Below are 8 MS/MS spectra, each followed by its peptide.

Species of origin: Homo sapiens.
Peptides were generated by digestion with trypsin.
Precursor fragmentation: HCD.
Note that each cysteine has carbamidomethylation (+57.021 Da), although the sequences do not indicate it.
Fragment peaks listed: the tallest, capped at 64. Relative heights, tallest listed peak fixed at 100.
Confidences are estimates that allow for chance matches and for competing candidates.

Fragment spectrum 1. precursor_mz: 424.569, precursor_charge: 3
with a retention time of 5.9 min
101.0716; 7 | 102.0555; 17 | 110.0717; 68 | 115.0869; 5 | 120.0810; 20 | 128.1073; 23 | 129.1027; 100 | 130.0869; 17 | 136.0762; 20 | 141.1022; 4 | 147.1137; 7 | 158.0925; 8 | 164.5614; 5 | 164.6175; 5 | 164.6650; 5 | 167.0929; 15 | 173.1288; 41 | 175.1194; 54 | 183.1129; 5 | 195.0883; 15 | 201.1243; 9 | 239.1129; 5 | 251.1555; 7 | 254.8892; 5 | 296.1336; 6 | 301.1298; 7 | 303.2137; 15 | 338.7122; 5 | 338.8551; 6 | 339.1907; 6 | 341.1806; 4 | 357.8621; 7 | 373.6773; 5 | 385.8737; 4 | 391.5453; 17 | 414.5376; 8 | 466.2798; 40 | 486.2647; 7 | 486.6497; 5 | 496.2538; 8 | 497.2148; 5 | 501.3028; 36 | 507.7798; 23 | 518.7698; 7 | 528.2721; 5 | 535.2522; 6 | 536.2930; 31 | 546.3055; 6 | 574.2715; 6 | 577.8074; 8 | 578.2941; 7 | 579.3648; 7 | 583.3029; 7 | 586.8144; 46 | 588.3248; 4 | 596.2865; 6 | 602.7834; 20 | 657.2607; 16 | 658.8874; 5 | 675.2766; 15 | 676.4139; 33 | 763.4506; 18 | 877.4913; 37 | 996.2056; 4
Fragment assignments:
y1 +R	175.1194
y2 +K	303.2137
y3 +Y	466.2798
y4 +L	579.3648
y5 +P	676.4139
y5++	338.7122
y6 +S	763.4506
y7 +N	877.4913
y8++ +H	507.7798
y8+++	338.8551
y9++ +G	536.2930
y9+++	357.8621
y10++ +T	586.8144
y10+++	391.5453
b2 +VT	201.1243
b6	596.2865
y1-NH3	158.0925
y10-H2O++	577.8074
b2-H2O	183.1129
a2	173.1288
internal GH-CO	167.0929
internal GH	195.0883
imm H	110.0717
imm Y	136.0762
y8+++ isotope	339.1907
Shortlist: {"VTGHNSPLYKR": "99%"}
Protein: Chitotriosidase-1 (CHIT1, Q13231)
Neutral mass: 1270.685 Da

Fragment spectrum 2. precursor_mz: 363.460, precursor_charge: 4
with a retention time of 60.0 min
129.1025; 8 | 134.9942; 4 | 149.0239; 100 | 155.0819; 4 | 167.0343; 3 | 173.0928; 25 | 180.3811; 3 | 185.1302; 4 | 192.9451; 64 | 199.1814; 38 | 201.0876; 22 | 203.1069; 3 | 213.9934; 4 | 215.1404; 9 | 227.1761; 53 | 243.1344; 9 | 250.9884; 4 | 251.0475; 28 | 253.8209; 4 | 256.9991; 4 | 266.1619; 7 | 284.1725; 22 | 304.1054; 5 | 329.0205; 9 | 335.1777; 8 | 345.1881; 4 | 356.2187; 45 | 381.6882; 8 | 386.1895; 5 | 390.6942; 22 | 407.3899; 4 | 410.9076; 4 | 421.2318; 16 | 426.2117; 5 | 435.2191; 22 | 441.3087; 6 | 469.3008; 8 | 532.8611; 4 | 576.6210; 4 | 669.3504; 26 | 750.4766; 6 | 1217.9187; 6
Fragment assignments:
y2 +HK	284.1725
y3 +H	421.2318
y5 +TF	669.3504
y5++	335.1777
y7++ +AE	435.2191
b2 +IL	227.1761
b3 +Q(deam)	356.2187
b4 +L	469.3008
y1-H2O	129.1025
y2-H2O	266.1619
y6-H2O++	390.6942
y7-H2O++	426.2117
a2	199.1814
a4	441.3087
internal AE-CO	173.0928
internal LA	185.1302
internal AE	201.0876
internal LQ(deam)-CO	215.1404
internal LQ(deam)	243.1344
Shortlist: {"ILQ(deam)LLAETFHHK": "99%"}
Protein: tRNA (34-2'-O)-methyltransferase regulator WDR6 (WDR6, Q9NNW5)
Neutral mass: 1449.811 Da

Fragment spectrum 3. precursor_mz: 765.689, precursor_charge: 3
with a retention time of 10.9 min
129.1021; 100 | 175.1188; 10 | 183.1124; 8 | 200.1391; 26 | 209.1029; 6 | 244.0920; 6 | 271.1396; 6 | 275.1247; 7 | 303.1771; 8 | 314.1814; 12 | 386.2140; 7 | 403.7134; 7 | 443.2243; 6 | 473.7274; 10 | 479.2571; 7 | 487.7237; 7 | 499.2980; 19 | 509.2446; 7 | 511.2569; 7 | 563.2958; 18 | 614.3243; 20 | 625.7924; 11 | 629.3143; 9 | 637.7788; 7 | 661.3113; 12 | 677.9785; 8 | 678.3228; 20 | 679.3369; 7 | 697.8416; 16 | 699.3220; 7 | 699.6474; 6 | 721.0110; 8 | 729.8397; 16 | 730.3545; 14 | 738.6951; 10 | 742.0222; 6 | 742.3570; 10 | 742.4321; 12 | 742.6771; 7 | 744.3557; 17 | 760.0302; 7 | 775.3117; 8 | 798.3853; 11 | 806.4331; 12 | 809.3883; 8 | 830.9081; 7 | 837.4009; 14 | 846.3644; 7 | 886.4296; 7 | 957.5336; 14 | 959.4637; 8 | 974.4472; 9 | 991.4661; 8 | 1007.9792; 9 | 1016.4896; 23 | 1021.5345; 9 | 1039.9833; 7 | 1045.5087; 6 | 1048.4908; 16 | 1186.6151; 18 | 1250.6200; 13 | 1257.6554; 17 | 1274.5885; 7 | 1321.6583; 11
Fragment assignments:
y1 +R	175.1188
y2 +Q	303.1771
y4 +IM(ox)	563.2958
y5 +D	678.3228
y6++ +K	403.7134
y8++ +SQ	511.2569
y11++ +GGD	625.7924
y12++ +A	661.3113
y13++ +H	729.8397
b2 +AK	200.1391
b3 +N	314.1814
b4 +E	443.2243
b8	974.4472
b8++	487.7237
b12++	637.7788
y3-CH4SO	386.2140
y4-CH4SO	499.2980
y5-CH4SO	614.3243
y8-CH4SO++	479.2571
y12-CH4SO++	629.3143
y13-CH4SO++	697.8416
b2-NH3	183.1124
precursor-CH4SO+++	744.3557
Shortlist: {"AKNEQEHHAGGDSQKDIM(ox)QR": "99%"}
Protein: N-acetylgalactosaminyltransferase 7 (GALNT7, Q86SF2)
Neutral mass: 2294.045 Da

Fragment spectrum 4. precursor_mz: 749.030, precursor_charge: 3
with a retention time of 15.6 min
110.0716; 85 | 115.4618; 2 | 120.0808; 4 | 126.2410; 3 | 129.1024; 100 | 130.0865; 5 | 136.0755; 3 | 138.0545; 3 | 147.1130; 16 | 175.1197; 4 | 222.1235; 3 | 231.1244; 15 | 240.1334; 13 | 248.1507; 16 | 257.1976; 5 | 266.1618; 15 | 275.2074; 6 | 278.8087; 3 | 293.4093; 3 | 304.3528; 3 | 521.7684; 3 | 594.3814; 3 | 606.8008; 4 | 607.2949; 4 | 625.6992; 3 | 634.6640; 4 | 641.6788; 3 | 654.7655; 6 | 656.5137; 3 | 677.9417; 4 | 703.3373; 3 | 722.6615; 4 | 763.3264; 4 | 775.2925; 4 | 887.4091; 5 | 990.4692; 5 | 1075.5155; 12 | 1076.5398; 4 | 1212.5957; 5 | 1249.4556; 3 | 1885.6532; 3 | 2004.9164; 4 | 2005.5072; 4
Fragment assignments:
y1 +K	147.1130
y2 +K	275.2074
y10	1075.5155
y11 +H	1212.5957
y11++	606.8008
y17++	990.4692
b2 +HK	266.1618
y1-H2O	129.1024
y1-NH3	130.0865
y2-H2O	257.1976
b2-H2O	248.1507
b7-H2O	887.4091
b13-NH3++	763.3264
imm H	110.0716
imm F	120.0808
Shortlist: {"HKSEFFEKHGEEGVEAEKK": "90%"}
Protein: Damage-control phosphatase ARMT1 (ARMT1, Q9H993)
Neutral mass: 2244.068 Da

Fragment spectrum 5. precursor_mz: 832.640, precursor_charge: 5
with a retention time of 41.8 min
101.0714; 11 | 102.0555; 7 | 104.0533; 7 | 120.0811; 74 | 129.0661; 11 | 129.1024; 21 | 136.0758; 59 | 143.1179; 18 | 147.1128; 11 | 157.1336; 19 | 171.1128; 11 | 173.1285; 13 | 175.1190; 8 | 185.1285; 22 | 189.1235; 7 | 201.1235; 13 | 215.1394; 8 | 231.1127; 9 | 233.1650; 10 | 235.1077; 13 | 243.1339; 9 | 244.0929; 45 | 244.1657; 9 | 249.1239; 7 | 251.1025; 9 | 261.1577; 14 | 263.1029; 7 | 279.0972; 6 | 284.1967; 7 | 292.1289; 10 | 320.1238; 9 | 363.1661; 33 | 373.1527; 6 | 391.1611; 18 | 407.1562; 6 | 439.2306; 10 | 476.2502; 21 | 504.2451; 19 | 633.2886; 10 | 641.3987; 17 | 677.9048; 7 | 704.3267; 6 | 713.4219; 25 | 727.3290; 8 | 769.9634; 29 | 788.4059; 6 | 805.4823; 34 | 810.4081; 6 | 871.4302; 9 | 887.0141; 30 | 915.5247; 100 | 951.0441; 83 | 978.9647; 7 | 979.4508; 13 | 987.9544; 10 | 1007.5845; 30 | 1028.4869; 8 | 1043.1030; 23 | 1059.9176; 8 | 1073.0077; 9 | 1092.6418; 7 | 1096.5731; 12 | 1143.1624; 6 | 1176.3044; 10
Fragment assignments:
y1 +K	147.1128
y2 +N	261.1577
y4++ +LL	244.1657
y6 +GP	641.3987
y12++	677.9048
y13++ +A	713.4219
y14++ +L	769.9634
y15++ +A	805.4823
y16++ +Y	887.0141
y17++ +G	915.5247
y18++ +A	951.0441
y19++ +I	1007.5845
y20++ +A	1043.1030
y21++ +V	1092.6418
y22++ +T	1143.1624
y29+++	1059.9176
b2 +AG	129.0661
b3 +D	244.0929
b4 +F	391.1611
b5 +L	504.2451
b6 +E	633.2886
b7 +A	704.3267
b17++	987.9544
b19++ +VA	1073.0077
y1-H2O	129.1024
b4-H2O	373.1527
b17-NH3++	979.4508
b18-H2O++	1028.4869
a2	101.0714
a4	363.1661
a5	476.2502
internal VA-CO	143.1179
internal AI-CO	157.1336
internal VA	171.1128
internal TV-CO	173.1285
internal AI	185.1285
internal TV	201.1235
internal LE-CO	215.1394
internal YA	235.1077
internal LE	243.1339
internal SY	251.1025
internal DF	263.1029
internal VAI	284.1967
internal AGY	292.1289
internal GDF	320.1238
imm E	102.0555
imm M	104.0533
imm F	120.0811
imm Y	136.0758
Shortlist: {"AGDFLEANYMNLQRSYTVAIAGYALAQMGRLKGPLLNK selected as M+1": "90%"}
Protein: Complement C3 (C3, P01024)
Neutral mass: 4158.164 Da (M+1 peak)

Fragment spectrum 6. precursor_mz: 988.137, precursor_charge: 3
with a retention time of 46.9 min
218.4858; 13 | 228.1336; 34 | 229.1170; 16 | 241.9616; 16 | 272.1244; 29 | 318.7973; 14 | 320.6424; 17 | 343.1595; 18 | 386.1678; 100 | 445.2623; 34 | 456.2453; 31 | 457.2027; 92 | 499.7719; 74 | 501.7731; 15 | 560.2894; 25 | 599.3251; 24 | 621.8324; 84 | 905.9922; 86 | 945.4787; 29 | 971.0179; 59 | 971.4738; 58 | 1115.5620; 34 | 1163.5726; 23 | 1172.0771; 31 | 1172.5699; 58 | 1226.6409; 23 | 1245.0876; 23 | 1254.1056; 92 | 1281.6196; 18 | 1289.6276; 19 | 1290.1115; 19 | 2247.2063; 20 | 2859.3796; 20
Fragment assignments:
y3 +RNR	445.2623
y4 +D	560.2894
y8++	499.7719
y10++ +PF	621.8324
y15++	905.9922
y19++	1172.0771
b2 +(carb)-DI	272.1244
b3 +N	386.1678
b4 +A	457.2027
y20-NH3++	1245.0876
internal IN	228.1336
internal ID	229.1170
internal PTEK	456.2453
y19++ isotope	1172.5699
Shortlist: {"(carb)-DINAYNCEEPTEKLPFPIIDDRNR": "90%"}
Protein: Peroxiredoxin-6 (PRDX6, P30041)
Neutral mass: 2961.389 Da

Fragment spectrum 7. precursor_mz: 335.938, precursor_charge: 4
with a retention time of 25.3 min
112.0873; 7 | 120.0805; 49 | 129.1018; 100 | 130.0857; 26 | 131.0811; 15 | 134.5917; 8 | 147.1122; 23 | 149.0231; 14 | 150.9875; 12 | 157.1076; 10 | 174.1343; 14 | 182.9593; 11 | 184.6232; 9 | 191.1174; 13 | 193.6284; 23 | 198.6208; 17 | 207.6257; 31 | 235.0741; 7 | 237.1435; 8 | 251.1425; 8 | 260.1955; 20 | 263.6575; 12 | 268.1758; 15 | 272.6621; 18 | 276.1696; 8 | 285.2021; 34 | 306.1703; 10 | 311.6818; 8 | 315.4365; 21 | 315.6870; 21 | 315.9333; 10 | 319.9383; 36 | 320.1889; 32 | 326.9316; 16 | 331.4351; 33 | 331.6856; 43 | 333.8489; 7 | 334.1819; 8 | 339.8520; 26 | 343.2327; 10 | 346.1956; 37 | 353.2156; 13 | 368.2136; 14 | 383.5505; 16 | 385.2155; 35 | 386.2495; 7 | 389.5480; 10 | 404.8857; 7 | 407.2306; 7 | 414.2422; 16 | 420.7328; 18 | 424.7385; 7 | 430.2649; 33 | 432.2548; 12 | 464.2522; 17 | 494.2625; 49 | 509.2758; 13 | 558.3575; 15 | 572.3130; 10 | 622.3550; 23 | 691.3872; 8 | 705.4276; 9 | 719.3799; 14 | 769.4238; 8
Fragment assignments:
y1 +K	147.1122
y2 +L	260.1955
y3 +M(ox)	407.2306
y4 +S	494.2625
y5 +K	622.3550
y5++	311.6818
y6 +F	769.4238
y6++	385.2155
y7++ +A	420.7328
y8++ +S	464.2522
b2 +RK	285.2021
b3 +E	414.2422
b3++	207.6257
b4++ +S	251.1425
b5 +A	572.3130
b6 +F	719.3799
y1-H2O	129.1018
y1-NH3	130.0857
y3-CH4SO	343.2327
y4-CH4SO	430.2649
y5-CH4SO	558.3575
y6-CH4SO	705.4276
y6-CH4SO++	353.2156
b2-NH3	268.1758
b2-NH3++	134.5917
b3-H2O++	198.6208
a3	386.2495
a6	691.3872
precursor-CH4SO++++	319.9383
precursor-H2O++++	331.4351
internal SM(ox)	235.0741
internal FK	276.1696
imm R-NH3	112.0873
imm F	120.0805
precursor-CH4SO++++ isotope	320.1889
precursor-H2O++++ isotope	331.6856
Shortlist: {"RKESAFKSM(ox)LK": "99%"}
Protein: Pre-mRNA-processing factor 40 homolog A (PRPF40A, O75400)
Neutral mass: 1339.723 Da

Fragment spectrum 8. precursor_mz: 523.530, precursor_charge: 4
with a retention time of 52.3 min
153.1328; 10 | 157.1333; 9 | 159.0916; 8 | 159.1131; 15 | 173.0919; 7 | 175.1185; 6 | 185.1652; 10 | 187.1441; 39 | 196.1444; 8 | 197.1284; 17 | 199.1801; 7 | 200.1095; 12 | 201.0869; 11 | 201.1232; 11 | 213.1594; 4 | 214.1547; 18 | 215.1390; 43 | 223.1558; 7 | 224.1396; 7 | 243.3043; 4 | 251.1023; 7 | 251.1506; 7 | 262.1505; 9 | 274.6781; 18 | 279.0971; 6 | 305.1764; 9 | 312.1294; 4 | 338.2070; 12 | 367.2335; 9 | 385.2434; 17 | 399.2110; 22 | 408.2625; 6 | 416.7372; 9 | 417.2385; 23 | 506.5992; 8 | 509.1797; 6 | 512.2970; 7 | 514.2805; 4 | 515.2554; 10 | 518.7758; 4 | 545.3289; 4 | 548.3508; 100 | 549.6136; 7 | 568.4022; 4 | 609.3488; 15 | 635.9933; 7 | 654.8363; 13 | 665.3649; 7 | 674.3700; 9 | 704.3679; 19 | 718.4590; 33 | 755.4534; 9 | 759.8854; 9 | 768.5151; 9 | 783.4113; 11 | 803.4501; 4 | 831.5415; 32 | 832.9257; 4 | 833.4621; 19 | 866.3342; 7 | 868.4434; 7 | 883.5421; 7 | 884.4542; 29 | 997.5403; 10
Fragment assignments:
y1 +R	175.1185
y2 +S	262.1505
y3 +H	399.2110
y3++	200.1095
y4 +L	512.2970
y5 +P	609.3488
y5++	305.1764
y7 +SS	783.4113
y8 +T	884.4542
y9 +I	997.5403
y12++ +SSH	654.8363
y13++ +V	704.3679
y15++ +EQ	832.9257
y16++ +A	868.4434
y14-NH3++	759.8854
b2-H2O	224.1396
b3-NH3	338.2070
b4-H2O	408.2625
b6-H2O	665.3649
a2	214.1547
precursor-H2O++++	518.7758
internal SSH	312.1294
Shortlist: {"QLLAEQVSSHITSSPLHSR selected as M+1": "90%"}
Protein: Syntaxin-16 (STX16, O14662)
Neutral mass: 2090.091 Da (M+1 peak)